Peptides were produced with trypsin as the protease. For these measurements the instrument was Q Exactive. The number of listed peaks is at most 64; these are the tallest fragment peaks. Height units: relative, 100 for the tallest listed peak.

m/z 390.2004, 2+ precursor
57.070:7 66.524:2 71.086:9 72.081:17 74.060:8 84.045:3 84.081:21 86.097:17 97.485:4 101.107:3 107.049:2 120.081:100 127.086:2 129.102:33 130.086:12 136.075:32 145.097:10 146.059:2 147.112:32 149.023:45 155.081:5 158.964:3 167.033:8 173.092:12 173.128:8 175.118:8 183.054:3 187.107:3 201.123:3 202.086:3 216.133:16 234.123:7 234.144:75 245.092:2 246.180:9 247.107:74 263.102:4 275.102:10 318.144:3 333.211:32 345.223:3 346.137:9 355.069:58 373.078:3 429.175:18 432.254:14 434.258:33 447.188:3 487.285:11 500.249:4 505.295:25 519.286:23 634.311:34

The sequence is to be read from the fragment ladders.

Charge 2+ and m/z 390.2004 put the neutral mass of the precursor at 778.386 Da.

Start at 19.018 (water plus a proton) and follow the y series from the C-terminus:
y1 147.112: +128.094 = K
y2 234.144: +87.032 = S
y3 333.211: +99.067 = V
y4 434.258: +101.047 = T
y5 505.295: +71.037 = A
From the last y ion to the intact peptide (MH+): 274.10 = a mass that would fit H + H

b-ion ladder, read starting at the N-terminus, from a single proton (1.007):
b 275.102: +274.095 = a gap that this step does not resolve
b 346.137: +71.035 = A
b 447.188: +101.051 = T
Mass difference, last b ion to MH+ minus H2O: 314.19 = a gap that this step does not resolve

These singly charged ions give only part of the sequence: <274.095>ATVSK.

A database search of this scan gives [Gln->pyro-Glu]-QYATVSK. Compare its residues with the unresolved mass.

274.095 = [Gln->pyro-Glu]-QY (calculated 274.095)
Total: 778.386 Da calculated, 778.386 Da from the precursor.

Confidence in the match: 99%
Peaks accounted for: imm. V 72.081, imm. T 74.060, a1 84.045, imm. K-NH3 84.081, imm. K 101.107, y1-H2O 129.102, y1-NH3 130.086, imm. Y 136.075, int AT-CO 145.097, y1 147.112, int AT-H2O 155.081, int AT 173.092, int TV-CO 173.128, int VS 187.107, int TV 201.123, y2-H2O 216.133, y2 234.144, a2 247.107, b2 275.102, a3 318.144, y3 333.211, b3 346.137, b4-H2O 429.175, y4 434.258, b4 447.188, y5-H2O 487.285, y5 505.295